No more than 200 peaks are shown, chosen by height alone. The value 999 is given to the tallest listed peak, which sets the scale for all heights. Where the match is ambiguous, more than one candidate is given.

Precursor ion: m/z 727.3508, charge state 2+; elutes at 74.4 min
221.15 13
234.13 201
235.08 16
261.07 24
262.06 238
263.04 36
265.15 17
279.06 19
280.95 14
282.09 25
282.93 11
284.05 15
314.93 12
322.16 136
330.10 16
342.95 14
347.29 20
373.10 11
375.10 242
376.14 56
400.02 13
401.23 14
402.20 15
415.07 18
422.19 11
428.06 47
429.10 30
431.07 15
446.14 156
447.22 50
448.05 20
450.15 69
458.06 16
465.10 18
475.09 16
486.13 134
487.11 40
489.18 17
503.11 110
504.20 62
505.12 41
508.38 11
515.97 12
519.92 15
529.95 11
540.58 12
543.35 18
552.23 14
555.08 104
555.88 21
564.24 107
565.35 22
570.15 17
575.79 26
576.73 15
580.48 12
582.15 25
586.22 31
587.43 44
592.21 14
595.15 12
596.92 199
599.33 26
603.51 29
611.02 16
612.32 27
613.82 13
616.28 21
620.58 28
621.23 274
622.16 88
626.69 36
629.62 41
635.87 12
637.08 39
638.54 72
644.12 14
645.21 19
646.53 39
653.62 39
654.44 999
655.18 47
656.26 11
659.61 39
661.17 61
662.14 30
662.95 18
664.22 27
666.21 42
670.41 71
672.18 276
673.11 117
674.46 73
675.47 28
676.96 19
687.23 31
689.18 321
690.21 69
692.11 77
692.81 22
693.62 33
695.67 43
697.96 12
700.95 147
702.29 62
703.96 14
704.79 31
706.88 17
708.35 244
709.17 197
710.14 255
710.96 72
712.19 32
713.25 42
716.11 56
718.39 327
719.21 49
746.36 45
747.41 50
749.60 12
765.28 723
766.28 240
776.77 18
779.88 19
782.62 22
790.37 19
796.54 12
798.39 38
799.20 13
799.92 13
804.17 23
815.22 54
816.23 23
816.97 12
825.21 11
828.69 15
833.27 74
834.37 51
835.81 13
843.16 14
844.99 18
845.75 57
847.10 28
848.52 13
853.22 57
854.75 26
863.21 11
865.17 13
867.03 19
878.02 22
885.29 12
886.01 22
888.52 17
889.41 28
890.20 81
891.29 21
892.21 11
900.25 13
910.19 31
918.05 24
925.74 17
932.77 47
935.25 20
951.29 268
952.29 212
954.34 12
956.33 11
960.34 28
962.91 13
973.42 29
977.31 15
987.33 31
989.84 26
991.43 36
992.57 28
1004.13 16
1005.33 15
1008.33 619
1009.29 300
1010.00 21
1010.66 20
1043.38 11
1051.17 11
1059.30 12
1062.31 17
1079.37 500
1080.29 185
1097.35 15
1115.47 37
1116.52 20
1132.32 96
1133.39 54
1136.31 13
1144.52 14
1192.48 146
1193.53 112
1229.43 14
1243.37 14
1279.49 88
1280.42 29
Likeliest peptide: [Carbamidomethyl]-GFIAGWGSGNQFR (confidence 80%) or something unlisted (confidence 20%)
Fragment assignments: 234.13 a2, 262.06 b2, 322.16 y2, 375.10 b3, 376.14 b3 iso1, 428.06 b4-H2O, 446.14 b4, 447.22 b4 iso1, 450.15 y3, 486.13 b5-NH3, 487.11 b5-NH3 iso1, 503.11 b5, 564.24 y4, 565.35 y4 iso1, 596.92 y11++, 621.23 y5, 622.16 y5 iso1, 689.18 b6, 708.35 y6, 718.39 p-H2O++, 746.36 b7, 765.28 y7, 766.28 y7 iso1, 815.22 b8-H2O, 816.23 b8-H2O iso1, 833.27 b8, 834.37 b8 iso1, 890.20 b9, 891.29 b9 iso1, 951.29 y8, 987.33 b10-NH3, 1008.33 y9, 1009.29 y9 iso1, 1079.37 y10, 1080.29 y10 iso1, 1115.47 b11-NH3, 1116.52 b11-NH3 iso1, 1132.32 b11, 1133.39 b11 iso1, 1192.48 y11, 1193.53 y11 iso1, 1279.49 b12, 1280.42 b12 iso1

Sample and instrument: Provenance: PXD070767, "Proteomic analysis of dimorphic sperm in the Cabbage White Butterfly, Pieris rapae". The material is from Pieris rapae rapae. The study characterizes the sperm proteome of the Cabbage White butterfly, comparing fertilizing eupyrene sperm with anucleate apyrene sperm. Sperm morphs were separated by panning from wild-caught adult males, pooled three males per biological replicate (six per morph), and analyzed label-free with technical replicates. Sample conditions: health: wild-caught adult male. Proteins were digested with trypsin. Precursors were fragmented using CID; instrument: Orbitrap Fusion Lumos. Fragment m/z values are accurate only to about 0.5.